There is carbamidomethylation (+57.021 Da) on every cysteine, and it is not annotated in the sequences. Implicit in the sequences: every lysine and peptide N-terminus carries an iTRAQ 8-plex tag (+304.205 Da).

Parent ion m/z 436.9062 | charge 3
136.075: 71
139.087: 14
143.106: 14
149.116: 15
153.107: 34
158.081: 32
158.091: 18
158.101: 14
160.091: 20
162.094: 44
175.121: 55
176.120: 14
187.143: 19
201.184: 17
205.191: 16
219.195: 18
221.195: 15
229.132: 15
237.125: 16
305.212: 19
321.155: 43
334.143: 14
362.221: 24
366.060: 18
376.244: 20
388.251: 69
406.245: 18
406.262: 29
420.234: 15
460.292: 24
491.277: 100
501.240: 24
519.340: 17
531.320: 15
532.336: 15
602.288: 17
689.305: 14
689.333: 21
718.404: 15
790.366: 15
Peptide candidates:
1) TITSTYYR (prob. 0.99)
Mods: only the fixed ones
Chemical formula: C52[13C]7H93N14[15N]O18
Precursor mass error: -4.6 ppm
Matched intensity: 33%
Bond coverage: 6 of 7
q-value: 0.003
Observed mass: 1307.697 Da
Order not fixed by the main ion series: none
Fragment assignments: 136.075 = Imm-Y | 158.091 = y_1-NH3 | 175.121 = y_1 | 305.212 = whole tag | 321.155 = y_2-NH3 | 406.262 = b_1 | 501.240 = y_3 | 519.340 = b_2 | 602.288 = y_4 | 689.333 = y_5 | 790.366 = y_6

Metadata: Sampled organism(s): Felis catus. Recorded for this sample: time: 7 days post-infection. Digestion: trypsin. Spectrometer: TripleTOF 5600.